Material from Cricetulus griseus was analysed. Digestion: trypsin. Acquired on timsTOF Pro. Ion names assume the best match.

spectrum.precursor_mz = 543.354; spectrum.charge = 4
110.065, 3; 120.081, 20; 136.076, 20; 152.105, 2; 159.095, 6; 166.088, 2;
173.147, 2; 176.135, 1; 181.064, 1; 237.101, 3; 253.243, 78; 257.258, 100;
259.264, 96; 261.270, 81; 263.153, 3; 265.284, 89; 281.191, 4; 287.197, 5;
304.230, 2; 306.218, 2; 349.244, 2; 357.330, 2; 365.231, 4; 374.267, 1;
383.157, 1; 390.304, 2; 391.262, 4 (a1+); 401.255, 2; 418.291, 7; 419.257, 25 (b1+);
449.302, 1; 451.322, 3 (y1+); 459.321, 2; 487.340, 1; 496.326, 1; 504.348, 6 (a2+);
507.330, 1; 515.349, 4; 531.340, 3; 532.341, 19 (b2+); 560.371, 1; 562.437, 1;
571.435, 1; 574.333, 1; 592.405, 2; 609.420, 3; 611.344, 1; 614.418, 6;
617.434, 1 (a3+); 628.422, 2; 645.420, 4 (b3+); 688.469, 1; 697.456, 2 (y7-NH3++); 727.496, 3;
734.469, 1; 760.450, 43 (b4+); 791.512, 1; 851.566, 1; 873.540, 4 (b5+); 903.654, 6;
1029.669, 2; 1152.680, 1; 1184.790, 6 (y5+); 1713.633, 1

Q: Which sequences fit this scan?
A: (tmtpro)-NILDIITSLK(tmtpro)K(tmtpro), 99%

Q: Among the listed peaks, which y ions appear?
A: y1 and y5.